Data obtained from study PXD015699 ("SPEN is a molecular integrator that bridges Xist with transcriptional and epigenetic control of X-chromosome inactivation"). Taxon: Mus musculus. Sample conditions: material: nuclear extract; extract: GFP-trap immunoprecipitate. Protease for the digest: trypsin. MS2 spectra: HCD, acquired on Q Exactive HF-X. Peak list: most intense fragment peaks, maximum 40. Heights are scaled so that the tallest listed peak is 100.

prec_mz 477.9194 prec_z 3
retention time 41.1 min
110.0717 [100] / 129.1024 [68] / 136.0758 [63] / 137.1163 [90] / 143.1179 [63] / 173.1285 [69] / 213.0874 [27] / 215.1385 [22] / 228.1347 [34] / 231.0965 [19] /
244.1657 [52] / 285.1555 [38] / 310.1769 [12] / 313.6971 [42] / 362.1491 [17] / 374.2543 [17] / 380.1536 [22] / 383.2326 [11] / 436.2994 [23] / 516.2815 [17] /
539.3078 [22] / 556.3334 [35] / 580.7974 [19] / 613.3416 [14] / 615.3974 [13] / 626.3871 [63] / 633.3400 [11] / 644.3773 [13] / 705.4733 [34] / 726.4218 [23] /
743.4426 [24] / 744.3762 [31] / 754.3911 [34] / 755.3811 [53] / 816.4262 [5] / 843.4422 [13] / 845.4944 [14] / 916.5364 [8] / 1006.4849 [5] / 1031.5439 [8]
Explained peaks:
mz,ion
374.2543,y3 +KAR
615.3974,y5 +QI
845.4944,y7 +TE
916.5364,y8 +A
1031.5439,y9 +D
516.2815,y9²⁺
580.7974,y10²⁺ +E
726.4218,y6-H2O
244.1657,a3
Sequences that fit: {"TGLEDATEQIKAR": "fairly high, 90%"}
Molecular formula: C59H102N18O23; Calculated monoisotopic mass: 1430.7365 Da; Precursor error: -0.1 ppm; Intensity explained: 14%; Bonds covered: 6 of 12; Protein match: PMS1 homolog 1, mismatch repair system component (Pms1, Q8K119); Location: 583-595; Species: Mus musculus; Neutral mass: 1430.736 Da; Order not fixed by the main ion series: T1-L3, T7-E8, Q9-I10, K11-R13